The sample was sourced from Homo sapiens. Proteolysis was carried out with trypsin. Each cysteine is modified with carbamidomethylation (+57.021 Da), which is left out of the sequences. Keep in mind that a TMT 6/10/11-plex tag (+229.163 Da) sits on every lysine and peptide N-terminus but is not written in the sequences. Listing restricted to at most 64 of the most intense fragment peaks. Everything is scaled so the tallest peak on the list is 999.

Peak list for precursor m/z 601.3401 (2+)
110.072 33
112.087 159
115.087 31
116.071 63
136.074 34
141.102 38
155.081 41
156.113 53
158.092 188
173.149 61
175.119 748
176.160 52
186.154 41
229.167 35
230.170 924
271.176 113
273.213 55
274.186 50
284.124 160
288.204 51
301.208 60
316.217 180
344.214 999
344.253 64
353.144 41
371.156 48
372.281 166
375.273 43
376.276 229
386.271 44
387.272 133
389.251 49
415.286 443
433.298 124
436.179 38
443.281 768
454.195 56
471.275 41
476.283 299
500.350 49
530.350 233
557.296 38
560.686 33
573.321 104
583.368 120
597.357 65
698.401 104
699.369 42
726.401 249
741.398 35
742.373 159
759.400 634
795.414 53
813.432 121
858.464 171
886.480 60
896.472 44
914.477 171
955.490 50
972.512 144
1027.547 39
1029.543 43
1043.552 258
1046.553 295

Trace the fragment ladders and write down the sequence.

The precursor, m/z 601.3401 with charge state 2+, has neutral mass 1200.666 Da.

y series, reading in from the C-terminus, initial value water plus a proton (19.018):
y1 175.119: +156.101 = R
y2 288.204: +113.085 = L/I
y3 389.251: +101.047 = T
y4 476.283: +87.032 = S
y(n) 759.400: +283.117 = a mass that would fit P + W
y(n) 858.464: +99.064 = V
Gap between the last y ion and the whole peptide (MH+): 343.21 = N with the terminal +229.16

Starting from a proton (1.007), the b series reads from the N-terminus:
b1 344.214: +343.207 = N with the terminal +229.16
b2 443.281: +99.067 = V
b4 597.357: +154.076 = a mass that would fit G + P
b5 726.401: +129.044 = E
b6 813.432: +87.031 = S
b7 914.477: +101.045 = T
The gap from the last b ion to the whole peptide (MH+, less water) is 269.19, which corresponds to a mass that would fit L/I + R

Sequence with mass gaps: NV(154.076 Da)ESTLR. Mass does not tell L from I, so L stands for either.

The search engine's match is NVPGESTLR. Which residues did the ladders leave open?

Gap 154.076 -> PG (154.074)
The whole peptide comes to 1200.667 Da, against 1200.666 measured.

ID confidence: very strong
Peak identities:
- imm. R-NH3, 112.087
- int(PG), 155.081
- y1-NH3, 158.092
- y1, 175.119
- whole tag, 230.170
- y2-NH3, 271.176
- int(PGE), 284.124
- y2, 288.204
- a1, 316.217
- b1, 344.214
- int(PGES), 371.156
- y3, 389.251
- a2, 415.286
- b2, 443.281
- y4, 476.283
- b4, 597.357
- a5, 698.401
- b5, 726.401
- y7-H2O, 741.398
- y7-NH3, 742.373
- y7, 759.400
- b6-H2O, 795.414
- b6, 813.432
- y8, 858.464
- a7, 886.480
- b7-H2O, 896.472
- b7, 914.477